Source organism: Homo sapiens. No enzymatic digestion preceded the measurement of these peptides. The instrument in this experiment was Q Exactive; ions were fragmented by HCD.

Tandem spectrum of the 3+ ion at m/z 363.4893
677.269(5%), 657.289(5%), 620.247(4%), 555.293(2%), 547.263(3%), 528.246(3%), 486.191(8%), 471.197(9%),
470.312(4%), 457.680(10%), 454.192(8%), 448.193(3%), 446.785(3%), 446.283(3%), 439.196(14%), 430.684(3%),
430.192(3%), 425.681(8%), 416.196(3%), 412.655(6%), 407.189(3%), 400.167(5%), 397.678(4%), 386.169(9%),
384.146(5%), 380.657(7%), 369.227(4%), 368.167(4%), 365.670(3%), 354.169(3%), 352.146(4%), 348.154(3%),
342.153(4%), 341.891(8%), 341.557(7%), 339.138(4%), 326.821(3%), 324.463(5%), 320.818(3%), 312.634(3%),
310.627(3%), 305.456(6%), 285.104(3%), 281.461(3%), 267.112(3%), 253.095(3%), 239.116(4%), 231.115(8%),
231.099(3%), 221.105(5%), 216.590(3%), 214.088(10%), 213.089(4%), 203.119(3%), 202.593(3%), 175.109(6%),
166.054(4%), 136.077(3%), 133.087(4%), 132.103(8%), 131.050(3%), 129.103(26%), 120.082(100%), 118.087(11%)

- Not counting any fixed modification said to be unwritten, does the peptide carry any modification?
  Yep: oxidation on M2.

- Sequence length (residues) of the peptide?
  Length: 9 residues.

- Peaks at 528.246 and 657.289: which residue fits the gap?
  That is a gap of 129.043, so it matches glutamate (E) (residue mass 129.043).

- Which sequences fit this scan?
    FM[Oxidation]HETHDGV (0.99)

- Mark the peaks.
  120.082 (Imm-F), 439.196 (y8-CH4SO^2), 118.087 (y1), 457.680 (b7^2), 471.197 (y8^2), 231.115 (b2-CH4SO), 486.191 (b8^2), 175.109 (y2), 400.167 (b6^2), 657.289 (y6), 397.678 (y7^2), 216.590 (b3^2), 528.246 (y5)

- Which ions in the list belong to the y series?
  y1, y2, y5, y6, y7 and y8.

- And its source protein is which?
  Exportin-1 (XPO1, O14980), residues 572 to 580.